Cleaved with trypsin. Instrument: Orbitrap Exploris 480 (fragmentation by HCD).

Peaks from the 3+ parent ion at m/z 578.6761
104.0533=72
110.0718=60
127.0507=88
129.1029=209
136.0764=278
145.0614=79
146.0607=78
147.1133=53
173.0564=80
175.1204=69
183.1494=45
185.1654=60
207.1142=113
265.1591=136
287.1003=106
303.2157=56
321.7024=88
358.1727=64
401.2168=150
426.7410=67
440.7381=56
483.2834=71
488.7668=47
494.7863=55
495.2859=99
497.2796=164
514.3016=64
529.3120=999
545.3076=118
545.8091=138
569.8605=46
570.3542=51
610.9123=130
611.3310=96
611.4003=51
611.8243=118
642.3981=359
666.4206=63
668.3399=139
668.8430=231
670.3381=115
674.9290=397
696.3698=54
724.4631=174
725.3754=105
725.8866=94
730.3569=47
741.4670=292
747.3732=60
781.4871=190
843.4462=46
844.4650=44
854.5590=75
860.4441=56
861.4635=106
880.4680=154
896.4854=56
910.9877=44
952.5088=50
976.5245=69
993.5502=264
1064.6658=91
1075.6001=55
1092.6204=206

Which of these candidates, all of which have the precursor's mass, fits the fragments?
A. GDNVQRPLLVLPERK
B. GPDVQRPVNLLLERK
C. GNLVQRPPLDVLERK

The peptide is GDNVQRPLLVLPERK (A).

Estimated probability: 0.99
Explained peaks: 129.1029 -> y1-H2O, 145.0614 -> a2, 147.1133 -> y1, 173.0564 -> b2, 265.1591 -> y4++, 287.1003 -> b3, 303.2157 -> y2, 321.7024 -> y5++, 440.7381 -> b8++, 488.7668 -> b9-NH3++, 497.2796 -> b9++, 529.3120 -> y4, 642.3981 -> y5, 666.4206 -> y11-NH3++, 674.9290 -> y11++, 724.4631 -> y12++, 741.4670 -> y6, 781.4871 -> y13++, 854.5590 -> y7, 880.4680 -> b8, 976.5245 -> b9-NH3, 993.5502 -> b9, 1075.6001 -> b10-NH3, 1092.6204 -> b10